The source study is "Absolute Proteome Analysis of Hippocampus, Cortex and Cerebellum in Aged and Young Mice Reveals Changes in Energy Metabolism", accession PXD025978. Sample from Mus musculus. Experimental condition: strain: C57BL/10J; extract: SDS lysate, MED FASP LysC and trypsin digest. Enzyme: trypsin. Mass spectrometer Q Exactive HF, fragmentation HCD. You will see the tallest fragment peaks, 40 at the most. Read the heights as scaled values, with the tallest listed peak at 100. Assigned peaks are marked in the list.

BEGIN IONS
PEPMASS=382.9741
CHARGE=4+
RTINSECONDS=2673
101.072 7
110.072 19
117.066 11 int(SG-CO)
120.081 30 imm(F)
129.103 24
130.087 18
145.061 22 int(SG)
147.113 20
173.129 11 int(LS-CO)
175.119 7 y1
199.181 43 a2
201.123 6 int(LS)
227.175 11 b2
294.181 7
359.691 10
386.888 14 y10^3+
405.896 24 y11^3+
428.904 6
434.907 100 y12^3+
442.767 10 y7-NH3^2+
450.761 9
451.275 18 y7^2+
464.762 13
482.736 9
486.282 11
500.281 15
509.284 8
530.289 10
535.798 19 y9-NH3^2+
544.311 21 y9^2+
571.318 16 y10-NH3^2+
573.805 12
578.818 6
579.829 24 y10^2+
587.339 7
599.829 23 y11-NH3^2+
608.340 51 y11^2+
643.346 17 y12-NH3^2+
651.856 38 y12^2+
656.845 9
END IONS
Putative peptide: ILSGAGEARVFRPR, 0.90
Matched intensity: 70% | Source protein: Plasma membrane calcium-transporting ATPase 2 (Atp2b2, Q9R0K7) | Residues: 593-606 | Residues the ladder does not order: G6-E7, A8-P13